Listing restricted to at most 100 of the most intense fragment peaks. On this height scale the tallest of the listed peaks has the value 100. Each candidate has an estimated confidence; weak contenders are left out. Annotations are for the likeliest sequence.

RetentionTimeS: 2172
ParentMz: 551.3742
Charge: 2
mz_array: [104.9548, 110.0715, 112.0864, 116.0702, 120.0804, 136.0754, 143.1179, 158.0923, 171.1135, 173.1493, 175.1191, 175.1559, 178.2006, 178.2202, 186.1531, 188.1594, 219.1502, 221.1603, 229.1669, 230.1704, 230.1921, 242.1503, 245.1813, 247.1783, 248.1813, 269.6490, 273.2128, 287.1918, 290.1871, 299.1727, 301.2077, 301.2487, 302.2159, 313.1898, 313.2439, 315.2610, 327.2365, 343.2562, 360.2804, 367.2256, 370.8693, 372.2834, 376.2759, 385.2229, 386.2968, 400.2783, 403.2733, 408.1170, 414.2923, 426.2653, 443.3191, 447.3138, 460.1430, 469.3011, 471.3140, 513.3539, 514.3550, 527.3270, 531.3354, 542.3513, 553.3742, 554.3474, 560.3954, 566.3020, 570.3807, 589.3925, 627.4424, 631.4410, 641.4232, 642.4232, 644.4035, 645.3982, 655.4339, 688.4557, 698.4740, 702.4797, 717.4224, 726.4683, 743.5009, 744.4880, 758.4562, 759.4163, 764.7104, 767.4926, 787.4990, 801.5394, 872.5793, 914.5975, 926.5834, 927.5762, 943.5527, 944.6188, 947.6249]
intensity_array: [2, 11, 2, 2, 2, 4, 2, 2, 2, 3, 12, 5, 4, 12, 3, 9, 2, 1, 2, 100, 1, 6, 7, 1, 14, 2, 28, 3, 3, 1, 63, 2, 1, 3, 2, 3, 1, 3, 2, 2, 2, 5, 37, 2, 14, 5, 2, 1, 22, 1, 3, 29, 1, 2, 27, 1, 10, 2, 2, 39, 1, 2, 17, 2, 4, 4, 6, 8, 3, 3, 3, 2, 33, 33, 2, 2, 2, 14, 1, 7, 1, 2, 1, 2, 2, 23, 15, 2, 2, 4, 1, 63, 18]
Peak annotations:
376.2759 → y1 +K(tmt)
447.3138 → y2 +A
560.3954 → y3 +L
631.4410 → y4 +A
688.4557 → y5 +G
801.5394 → y6 +I
301.2077 → b1 +(tmt)-A
414.2923 → b2 +I
471.3140 → b3 +G
542.3513 → b4 +A
655.4339 → b5 +L
726.4683 → b6 +A
273.2128 → a1
386.2968 → a2
443.3191 → a3
514.3550 → a4
627.4424 → a5
698.4740 → a6
143.1179 → IG-CO internal
171.1135 → IG internal
242.1503 → IGA internal
313.1898 → GALA internal
230.1704 → cleaved tag
Likeliest peptide: (tmt)-AIGALAK(tmt) (confidence 99%)
PTMs: a TMT 6/10/11-plex tag on the N-terminus and a TMT 6/10/11-plex tag on K7
Elemental formula: C45[13C]8H94N10[15N]2O12
Calculated mass: 1100.7323 Da
Intensity explained: 63%
Bonds covered: 6 of 6
Source protein: Myosin-7 (Myh7, Q91Z83)
Neutral mass: 1100.734 Da
Order not fixed by the main ion series: none

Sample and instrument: The sample originates from Mus musculus. Sample conditions: run type: fraction series; material: soleus muscle. Digest: trypsin. Data were collected with HCD fragmentation on LTQ Orbitrap Elite.